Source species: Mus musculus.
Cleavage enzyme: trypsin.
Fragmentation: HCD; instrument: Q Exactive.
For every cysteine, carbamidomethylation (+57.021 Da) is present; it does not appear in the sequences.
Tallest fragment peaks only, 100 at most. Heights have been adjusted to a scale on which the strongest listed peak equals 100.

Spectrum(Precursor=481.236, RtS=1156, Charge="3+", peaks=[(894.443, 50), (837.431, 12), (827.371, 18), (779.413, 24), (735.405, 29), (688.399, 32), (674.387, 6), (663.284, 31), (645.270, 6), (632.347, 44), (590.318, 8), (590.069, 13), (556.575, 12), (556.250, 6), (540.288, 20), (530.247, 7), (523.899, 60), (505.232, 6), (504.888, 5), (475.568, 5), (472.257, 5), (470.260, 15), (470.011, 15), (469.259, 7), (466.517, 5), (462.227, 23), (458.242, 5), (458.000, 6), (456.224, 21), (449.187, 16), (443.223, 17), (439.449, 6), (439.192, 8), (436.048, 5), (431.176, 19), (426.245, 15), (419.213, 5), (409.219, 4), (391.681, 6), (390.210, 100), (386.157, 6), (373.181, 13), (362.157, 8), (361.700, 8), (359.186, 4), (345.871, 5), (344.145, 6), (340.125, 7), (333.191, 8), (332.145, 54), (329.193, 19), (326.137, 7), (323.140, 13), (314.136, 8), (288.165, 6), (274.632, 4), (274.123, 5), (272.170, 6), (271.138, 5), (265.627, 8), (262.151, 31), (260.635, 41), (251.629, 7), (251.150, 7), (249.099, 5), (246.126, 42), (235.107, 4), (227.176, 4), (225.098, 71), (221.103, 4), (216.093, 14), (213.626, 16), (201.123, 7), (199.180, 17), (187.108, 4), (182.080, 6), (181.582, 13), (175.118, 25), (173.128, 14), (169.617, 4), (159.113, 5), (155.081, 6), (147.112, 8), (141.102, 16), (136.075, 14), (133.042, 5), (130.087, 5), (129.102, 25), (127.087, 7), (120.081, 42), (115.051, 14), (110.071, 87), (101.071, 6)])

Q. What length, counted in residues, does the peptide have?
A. A total of 11 residues.

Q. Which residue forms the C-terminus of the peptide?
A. The residue is arginine (R).

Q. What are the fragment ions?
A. 175.118 y1+ +R | 262.151 y2+ +S | 390.210 y3+ +Q | 632.347 y4+ +K(gg) | 779.413 y5+ +F | 894.443 y6+ +D | 225.098 b2+ +HS | 362.157 b3+ +H | 181.582 b3++ | 449.187 b4+ +S | 274.632 b5++ +V | 663.284 b6+ +D | 332.145 b6++ | 373.181 y3-NH3+ | 344.145 b3-H2O+ | 431.176 b4-H2O+ | 216.093 b4-H2O++ | 530.247 b5-H2O+ | 265.627 b5-H2O++ | 645.270 b6-H2O+ | 323.140 b6-H2O++ | 159.113 internal SV-CO | 187.108 internal SV | 439.192 internal HSVD | 101.071 immonium Q | 110.071 immonium H | 120.081 immonium F

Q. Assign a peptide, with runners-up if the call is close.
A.
- HSHSVDFK(gg)QSR (very strong)